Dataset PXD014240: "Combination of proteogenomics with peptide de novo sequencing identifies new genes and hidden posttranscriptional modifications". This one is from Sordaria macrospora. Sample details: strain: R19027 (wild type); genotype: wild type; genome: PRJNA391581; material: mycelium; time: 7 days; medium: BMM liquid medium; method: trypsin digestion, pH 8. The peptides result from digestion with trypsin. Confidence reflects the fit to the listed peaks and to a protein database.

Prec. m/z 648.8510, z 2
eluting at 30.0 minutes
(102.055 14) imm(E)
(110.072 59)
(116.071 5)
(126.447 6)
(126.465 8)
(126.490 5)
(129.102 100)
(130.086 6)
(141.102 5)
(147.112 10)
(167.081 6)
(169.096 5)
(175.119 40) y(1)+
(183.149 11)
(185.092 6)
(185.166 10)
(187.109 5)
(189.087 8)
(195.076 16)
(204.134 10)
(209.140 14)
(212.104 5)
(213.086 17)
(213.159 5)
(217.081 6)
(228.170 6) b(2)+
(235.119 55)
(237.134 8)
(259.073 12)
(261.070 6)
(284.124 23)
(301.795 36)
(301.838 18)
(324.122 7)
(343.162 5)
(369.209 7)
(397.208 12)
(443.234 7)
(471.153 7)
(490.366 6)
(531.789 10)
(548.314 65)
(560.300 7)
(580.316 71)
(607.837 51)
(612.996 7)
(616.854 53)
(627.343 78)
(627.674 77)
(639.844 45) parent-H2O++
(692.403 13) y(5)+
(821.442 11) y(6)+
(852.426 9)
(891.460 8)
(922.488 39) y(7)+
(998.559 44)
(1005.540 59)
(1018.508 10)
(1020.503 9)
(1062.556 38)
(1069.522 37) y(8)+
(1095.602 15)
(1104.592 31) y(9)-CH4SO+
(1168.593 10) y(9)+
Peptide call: KVM[+15.9949]TEYLQLR
Match probability: 0.99
Other contenders: none in contention
PTMs: oxidation on M3; Chemical formula: C57H97N15O17S; Calculated monoisotopic mass: 1295.6908 Da; Error: -2.6 ppm; Matched intensity: 18%; Residues whose order the peaks leave open: Y6-L9